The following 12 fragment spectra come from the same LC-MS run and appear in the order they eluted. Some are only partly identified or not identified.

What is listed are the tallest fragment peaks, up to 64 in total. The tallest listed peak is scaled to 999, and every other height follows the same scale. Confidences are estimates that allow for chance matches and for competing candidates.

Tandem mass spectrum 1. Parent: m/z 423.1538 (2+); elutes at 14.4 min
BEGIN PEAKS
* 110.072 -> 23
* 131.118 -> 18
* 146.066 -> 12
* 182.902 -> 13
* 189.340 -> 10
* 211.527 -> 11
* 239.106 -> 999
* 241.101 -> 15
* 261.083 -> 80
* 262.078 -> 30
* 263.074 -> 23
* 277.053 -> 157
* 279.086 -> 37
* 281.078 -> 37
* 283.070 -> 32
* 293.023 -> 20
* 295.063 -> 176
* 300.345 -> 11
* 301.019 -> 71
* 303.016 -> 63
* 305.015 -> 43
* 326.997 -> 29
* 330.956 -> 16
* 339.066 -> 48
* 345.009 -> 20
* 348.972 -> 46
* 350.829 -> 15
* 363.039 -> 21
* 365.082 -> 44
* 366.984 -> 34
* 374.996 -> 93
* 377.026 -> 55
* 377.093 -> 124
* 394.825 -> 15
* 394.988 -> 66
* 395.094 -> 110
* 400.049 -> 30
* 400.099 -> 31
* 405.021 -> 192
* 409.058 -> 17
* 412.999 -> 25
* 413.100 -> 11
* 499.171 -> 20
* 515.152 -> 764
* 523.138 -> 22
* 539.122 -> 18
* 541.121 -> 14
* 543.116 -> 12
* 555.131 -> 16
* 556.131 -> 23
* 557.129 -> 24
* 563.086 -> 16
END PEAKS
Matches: no peptide assigned

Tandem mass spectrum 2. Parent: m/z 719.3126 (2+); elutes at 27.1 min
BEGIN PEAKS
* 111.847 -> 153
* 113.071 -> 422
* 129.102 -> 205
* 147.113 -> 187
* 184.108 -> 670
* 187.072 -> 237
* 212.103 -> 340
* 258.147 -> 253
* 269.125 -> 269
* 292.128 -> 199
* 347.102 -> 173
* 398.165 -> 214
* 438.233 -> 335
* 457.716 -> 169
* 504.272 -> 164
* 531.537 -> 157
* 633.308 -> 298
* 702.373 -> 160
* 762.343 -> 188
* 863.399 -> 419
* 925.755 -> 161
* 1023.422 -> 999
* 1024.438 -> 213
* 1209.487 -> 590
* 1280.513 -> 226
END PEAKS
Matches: not identified

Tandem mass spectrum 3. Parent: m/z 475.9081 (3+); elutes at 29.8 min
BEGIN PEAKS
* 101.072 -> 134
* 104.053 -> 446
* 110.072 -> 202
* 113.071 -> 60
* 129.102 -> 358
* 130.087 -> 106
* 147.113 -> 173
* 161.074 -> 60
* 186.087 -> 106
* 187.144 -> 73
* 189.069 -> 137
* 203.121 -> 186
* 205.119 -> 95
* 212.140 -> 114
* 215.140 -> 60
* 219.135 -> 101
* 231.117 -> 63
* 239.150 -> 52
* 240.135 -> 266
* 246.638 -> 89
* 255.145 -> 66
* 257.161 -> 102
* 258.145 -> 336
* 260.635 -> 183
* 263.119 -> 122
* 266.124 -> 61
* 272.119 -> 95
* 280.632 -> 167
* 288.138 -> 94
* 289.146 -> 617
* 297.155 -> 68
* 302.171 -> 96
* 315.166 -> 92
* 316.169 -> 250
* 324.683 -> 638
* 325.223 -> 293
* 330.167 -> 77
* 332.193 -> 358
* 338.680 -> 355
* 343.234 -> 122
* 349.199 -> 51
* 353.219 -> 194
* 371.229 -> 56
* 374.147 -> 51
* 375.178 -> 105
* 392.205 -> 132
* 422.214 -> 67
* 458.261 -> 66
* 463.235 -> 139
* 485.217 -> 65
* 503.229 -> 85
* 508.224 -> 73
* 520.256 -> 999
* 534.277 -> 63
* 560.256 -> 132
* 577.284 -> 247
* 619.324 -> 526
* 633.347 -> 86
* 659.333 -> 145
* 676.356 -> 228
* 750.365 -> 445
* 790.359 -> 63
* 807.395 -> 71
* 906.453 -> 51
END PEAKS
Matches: unassigned

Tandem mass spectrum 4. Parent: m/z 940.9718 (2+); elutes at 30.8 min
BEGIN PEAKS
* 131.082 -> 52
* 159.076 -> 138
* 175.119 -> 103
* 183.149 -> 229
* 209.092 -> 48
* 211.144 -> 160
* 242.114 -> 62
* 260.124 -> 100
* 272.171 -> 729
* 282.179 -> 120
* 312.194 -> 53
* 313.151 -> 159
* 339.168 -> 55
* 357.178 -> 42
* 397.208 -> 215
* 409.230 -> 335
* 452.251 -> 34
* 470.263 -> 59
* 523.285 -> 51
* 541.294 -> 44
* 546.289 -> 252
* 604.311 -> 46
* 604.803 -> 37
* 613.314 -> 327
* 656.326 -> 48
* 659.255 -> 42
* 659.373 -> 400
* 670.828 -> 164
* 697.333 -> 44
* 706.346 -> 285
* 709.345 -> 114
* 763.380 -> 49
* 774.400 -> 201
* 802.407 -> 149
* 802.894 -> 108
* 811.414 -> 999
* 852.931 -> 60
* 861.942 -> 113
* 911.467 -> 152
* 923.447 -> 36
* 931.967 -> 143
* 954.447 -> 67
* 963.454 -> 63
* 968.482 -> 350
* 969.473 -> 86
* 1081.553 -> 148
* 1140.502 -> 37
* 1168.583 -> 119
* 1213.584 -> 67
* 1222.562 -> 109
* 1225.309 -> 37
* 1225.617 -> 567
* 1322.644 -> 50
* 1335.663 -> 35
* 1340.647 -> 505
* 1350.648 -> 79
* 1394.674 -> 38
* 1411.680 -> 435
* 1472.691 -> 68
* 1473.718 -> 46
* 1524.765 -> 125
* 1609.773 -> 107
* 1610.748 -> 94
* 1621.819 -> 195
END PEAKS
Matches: none found

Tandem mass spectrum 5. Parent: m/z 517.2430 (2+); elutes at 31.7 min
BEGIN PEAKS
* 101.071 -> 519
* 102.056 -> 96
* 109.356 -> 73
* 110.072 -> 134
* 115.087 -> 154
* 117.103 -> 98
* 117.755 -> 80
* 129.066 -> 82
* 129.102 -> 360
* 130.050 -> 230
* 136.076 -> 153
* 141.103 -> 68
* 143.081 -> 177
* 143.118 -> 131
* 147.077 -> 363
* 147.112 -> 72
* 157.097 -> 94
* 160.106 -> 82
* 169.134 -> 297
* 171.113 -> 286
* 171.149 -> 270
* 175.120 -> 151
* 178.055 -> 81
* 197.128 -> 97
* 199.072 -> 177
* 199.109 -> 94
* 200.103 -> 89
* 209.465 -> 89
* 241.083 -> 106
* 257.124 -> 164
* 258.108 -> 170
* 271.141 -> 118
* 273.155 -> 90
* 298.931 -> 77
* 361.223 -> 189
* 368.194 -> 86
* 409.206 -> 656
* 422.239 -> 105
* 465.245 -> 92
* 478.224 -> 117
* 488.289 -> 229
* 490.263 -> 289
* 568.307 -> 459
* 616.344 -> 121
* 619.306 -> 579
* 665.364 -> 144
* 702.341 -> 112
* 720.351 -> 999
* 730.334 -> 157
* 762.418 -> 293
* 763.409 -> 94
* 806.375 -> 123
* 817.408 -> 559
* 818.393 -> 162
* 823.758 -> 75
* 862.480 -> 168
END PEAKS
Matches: {"(ac)-SSPTEESVR": 0.98}
Calculated mass: 1032.4724 Da | Bonds covered: 7 of 8
Fragment matches:
BEGIN PEAKS
* 101.071 -> 519 <unknown>
* 102.056 -> 96 <a1>
* 109.356 -> 73 <unknown>
* 110.072 -> 134 <unknown>
* 115.087 -> 154 <unknown>
* 117.103 -> 98 <unknown>
* 117.755 -> 80 <unknown>
* 129.066 -> 82 <unknown>
* 129.102 -> 360 <unknown>
* 130.050 -> 230 <b1>
* 136.076 -> 153 <unknown>
* 141.103 -> 68 <unknown>
* 143.081 -> 177 <unknown>
* 143.118 -> 131 <unknown>
* 147.077 -> 363 <unknown>
* 147.112 -> 72 <unknown>
* 157.097 -> 94 <unknown>
* 160.106 -> 82 <unknown>
* 169.134 -> 297 <unknown>
* 171.113 -> 286 <unknown>
* 171.149 -> 270 <unknown>
* 175.120 -> 151 <y1>
* 178.055 -> 81 <unknown>
* 197.128 -> 97 <unknown>
* 199.072 -> 177 <b2-H2O>
* 199.109 -> 94 <unknown>
* 200.103 -> 89 <unknown>
* 209.465 -> 89 <unknown>
* 241.083 -> 106 <unknown>
* 257.124 -> 164 <unknown>
* 258.108 -> 170 <unknown>
* 271.141 -> 118 <unknown>
* 273.155 -> 90 <unknown>
* 298.931 -> 77 <unknown>
* 361.223 -> 189 <y3>
* 368.194 -> 86 <unknown>
* 409.206 -> 656 <y7^2>
* 422.239 -> 105 <unknown>
* 465.245 -> 92 <unknown>
* 478.224 -> 117 <unknown>
* 488.289 -> 229 <unknown>
* 490.263 -> 289 <y4>
* 568.307 -> 459 <unknown>
* 616.344 -> 121 <unknown>
* 619.306 -> 579 <y5>
* 665.364 -> 144 <unknown>
* 702.341 -> 112 <y6-H2O>
* 720.351 -> 999 <y6>
* 730.334 -> 157 <unknown>
* 762.418 -> 293 <unknown>
* 763.409 -> 94 <unknown>
* 806.375 -> 123 <unknown>
* 817.408 -> 559 <y7>
* 818.393 -> 162 <unknown>
* 823.758 -> 75 <unknown>
* 862.480 -> 168 <unknown>
END PEAKS

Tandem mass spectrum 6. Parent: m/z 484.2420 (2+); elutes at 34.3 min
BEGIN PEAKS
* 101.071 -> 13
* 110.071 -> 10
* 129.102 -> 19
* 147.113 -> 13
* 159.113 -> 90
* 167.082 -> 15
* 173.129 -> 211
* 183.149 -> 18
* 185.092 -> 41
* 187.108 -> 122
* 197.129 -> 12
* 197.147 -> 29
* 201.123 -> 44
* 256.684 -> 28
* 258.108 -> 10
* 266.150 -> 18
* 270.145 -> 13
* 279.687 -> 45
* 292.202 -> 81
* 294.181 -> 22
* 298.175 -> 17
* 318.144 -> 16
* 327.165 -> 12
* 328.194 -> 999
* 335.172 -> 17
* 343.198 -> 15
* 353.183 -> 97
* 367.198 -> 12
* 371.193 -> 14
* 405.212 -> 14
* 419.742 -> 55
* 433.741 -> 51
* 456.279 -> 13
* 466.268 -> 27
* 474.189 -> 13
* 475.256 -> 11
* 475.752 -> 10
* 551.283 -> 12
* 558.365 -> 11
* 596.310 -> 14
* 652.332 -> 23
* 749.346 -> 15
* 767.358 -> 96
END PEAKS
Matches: {"SLDTEQFK": 0.90}
Calculated mass: 966.4658 Da | Bonds covered: 5 of 7
Fragment matches:
BEGIN PEAKS
* 101.071 -> 13 <immonium Q>
* 110.071 -> 10 <unknown>
* 129.102 -> 19 <y1-H2O>
* 147.113 -> 13 <y1>
* 159.113 -> 90 <unknown>
* 167.082 -> 15 <unknown>
* 173.129 -> 211 <a2>
* 183.149 -> 18 <unknown>
* 185.092 -> 41 <unknown>
* 187.108 -> 122 <unknown>
* 197.129 -> 12 <unknown>
* 197.147 -> 29 <unknown>
* 201.123 -> 44 <b2>
* 256.684 -> 28 <unknown>
* 258.108 -> 10 <unknown>
* 266.150 -> 18 <unknown>
* 270.145 -> 13 <unknown>
* 279.687 -> 45 <unknown>
* 292.202 -> 81 <unknown>
* 294.181 -> 22 <y2>
* 298.175 -> 17 <unknown>
* 318.144 -> 16 <unknown>
* 327.165 -> 12 <unknown>
* 328.194 -> 999 <unknown>
* 335.172 -> 17 <unknown>
* 343.198 -> 15 <unknown>
* 353.183 -> 97 <unknown>
* 367.198 -> 12 <unknown>
* 371.193 -> 14 <unknown>
* 405.212 -> 14 <y3-NH3>
* 419.742 -> 55 <unknown>
* 433.741 -> 51 <unknown>
* 456.279 -> 13 <unknown>
* 466.268 -> 27 <unknown>
* 474.189 -> 13 <unknown>
* 475.256 -> 11 <unknown>
* 475.752 -> 10 <unknown>
* 551.283 -> 12 <y4>
* 558.365 -> 11 <unknown>
* 596.310 -> 14 <unknown>
* 652.332 -> 23 <y5>
* 749.346 -> 15 <y6-H2O>
* 767.358 -> 96 <y6>
END PEAKS

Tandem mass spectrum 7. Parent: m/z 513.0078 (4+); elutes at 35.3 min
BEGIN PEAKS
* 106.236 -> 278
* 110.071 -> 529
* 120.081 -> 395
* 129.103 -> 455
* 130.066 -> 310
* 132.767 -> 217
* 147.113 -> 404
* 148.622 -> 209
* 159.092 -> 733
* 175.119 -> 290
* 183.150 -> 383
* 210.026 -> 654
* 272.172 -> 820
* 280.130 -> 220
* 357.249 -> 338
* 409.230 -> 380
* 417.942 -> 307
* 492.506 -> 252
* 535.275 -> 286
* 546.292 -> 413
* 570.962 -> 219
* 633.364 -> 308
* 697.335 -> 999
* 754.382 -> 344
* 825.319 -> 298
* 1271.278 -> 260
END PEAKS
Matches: unknown

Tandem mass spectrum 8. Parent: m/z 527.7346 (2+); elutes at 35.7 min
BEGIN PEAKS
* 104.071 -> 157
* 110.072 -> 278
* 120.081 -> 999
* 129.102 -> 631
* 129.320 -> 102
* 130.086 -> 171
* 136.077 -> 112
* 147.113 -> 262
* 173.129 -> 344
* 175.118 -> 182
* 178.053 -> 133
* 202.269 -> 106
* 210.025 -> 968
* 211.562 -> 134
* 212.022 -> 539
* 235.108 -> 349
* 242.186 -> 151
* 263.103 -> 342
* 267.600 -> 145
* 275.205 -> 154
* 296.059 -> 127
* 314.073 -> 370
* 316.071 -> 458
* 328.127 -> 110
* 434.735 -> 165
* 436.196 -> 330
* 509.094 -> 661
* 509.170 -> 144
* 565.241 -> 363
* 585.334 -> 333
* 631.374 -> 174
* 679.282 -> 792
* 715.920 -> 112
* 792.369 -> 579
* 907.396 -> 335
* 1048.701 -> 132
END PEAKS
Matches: {"FDINETC(cam)R": 0.98}
Calculated mass: 1053.4549 Da | Bonds covered: 6 of 7
Fragment matches:
BEGIN PEAKS
* 104.071 -> 157 <unknown>
* 110.072 -> 278 <unknown>
* 120.081 -> 999 <immonium F>
* 129.102 -> 631 <unknown>
* 129.320 -> 102 <unknown>
* 130.086 -> 171 <unknown>
* 136.077 -> 112 <unknown>
* 147.113 -> 262 <unknown>
* 173.129 -> 344 <unknown>
* 175.118 -> 182 <y1>
* 178.053 -> 133 <unknown>
* 202.269 -> 106 <unknown>
* 210.025 -> 968 <unknown>
* 211.562 -> 134 <unknown>
* 212.022 -> 539 <unknown>
* 235.108 -> 349 <a2>
* 242.186 -> 151 <unknown>
* 263.103 -> 342 <b2>
* 267.600 -> 145 <unknown>
* 275.205 -> 154 <unknown>
* 296.059 -> 127 <unknown>
* 314.073 -> 370 <unknown>
* 316.071 -> 458 <unknown>
* 328.127 -> 110 <unknown>
* 434.735 -> 165 <unknown>
* 436.196 -> 330 <y3>
* 509.094 -> 661 <unknown>
* 509.170 -> 144 <unknown>
* 565.241 -> 363 <y4>
* 585.334 -> 333 <unknown>
* 631.374 -> 174 <unknown>
* 679.282 -> 792 <y5>
* 715.920 -> 112 <unknown>
* 792.369 -> 579 <y6>
* 907.396 -> 335 <y7>
* 1048.701 -> 132 <unknown>
END PEAKS

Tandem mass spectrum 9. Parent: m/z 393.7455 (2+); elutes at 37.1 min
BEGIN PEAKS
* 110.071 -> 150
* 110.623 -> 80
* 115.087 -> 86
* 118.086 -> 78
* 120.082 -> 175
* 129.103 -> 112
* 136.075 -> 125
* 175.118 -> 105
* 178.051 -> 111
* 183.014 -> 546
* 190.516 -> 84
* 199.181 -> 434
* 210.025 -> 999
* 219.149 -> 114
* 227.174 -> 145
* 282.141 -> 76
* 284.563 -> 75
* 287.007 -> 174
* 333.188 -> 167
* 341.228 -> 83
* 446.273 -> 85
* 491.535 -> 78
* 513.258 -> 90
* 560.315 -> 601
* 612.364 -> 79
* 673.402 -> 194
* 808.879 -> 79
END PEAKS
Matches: {"LLNISAR": 0.30, "ILNISAR": 0.30, "IINLSAR": 0.30}
Fragment matches for the first candidate:
BEGIN PEAKS
* 110.071 -> 150 <unknown>
* 110.623 -> 80 <unknown>
* 115.087 -> 86 <unknown>
* 118.086 -> 78 <unknown>
* 120.082 -> 175 <unknown>
* 129.103 -> 112 <unknown>
* 136.075 -> 125 <unknown>
* 175.118 -> 105 <y1>
* 178.051 -> 111 <unknown>
* 183.014 -> 546 <unknown>
* 190.516 -> 84 <unknown>
* 199.181 -> 434 <a2>
* 210.025 -> 999 <unknown>
* 219.149 -> 114 <unknown>
* 227.174 -> 145 <b2>
* 282.141 -> 76 <unknown>
* 284.563 -> 75 <unknown>
* 287.007 -> 174 <unknown>
* 333.188 -> 167 <y3>
* 341.228 -> 83 <unknown>
* 446.273 -> 85 <y4>
* 491.535 -> 78 <unknown>
* 513.258 -> 90 <unknown>
* 560.315 -> 601 <y5>
* 612.364 -> 79 <b6>
* 673.402 -> 194 <y6>
* 808.879 -> 79 <unknown>
END PEAKS

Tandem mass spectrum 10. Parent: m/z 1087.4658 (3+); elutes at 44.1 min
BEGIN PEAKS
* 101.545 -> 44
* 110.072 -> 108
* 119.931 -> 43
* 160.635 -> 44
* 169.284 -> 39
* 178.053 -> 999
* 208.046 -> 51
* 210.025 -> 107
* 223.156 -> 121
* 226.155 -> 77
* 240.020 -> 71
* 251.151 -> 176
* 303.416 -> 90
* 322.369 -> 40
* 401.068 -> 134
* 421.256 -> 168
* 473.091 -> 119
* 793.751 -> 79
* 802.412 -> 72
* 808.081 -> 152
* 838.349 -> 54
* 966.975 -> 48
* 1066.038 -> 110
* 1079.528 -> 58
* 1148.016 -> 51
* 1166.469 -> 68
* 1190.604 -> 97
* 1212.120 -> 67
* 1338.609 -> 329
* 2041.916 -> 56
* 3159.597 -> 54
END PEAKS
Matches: unknown

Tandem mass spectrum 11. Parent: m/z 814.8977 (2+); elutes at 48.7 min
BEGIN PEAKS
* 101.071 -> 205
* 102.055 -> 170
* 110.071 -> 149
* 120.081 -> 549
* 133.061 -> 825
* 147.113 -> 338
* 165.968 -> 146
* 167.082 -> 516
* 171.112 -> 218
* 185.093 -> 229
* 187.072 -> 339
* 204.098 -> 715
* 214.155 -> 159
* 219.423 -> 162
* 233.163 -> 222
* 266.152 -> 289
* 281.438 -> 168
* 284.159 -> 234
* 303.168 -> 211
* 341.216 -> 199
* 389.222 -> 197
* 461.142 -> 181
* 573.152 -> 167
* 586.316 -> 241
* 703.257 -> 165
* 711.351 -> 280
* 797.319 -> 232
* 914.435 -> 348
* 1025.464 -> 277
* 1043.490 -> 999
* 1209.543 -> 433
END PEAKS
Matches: unassigned

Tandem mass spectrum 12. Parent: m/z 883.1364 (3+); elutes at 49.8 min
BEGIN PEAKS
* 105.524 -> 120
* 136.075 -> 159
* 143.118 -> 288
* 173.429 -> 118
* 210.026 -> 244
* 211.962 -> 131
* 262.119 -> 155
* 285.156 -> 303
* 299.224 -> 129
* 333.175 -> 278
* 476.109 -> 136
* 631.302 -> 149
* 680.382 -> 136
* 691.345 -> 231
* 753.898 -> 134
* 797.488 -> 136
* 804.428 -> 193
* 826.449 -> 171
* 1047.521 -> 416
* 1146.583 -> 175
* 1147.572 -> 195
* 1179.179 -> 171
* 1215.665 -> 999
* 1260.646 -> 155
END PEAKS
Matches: unidentified

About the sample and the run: Proteins were cut into peptides with trypsin. Acquired on Q Exactive with HCD.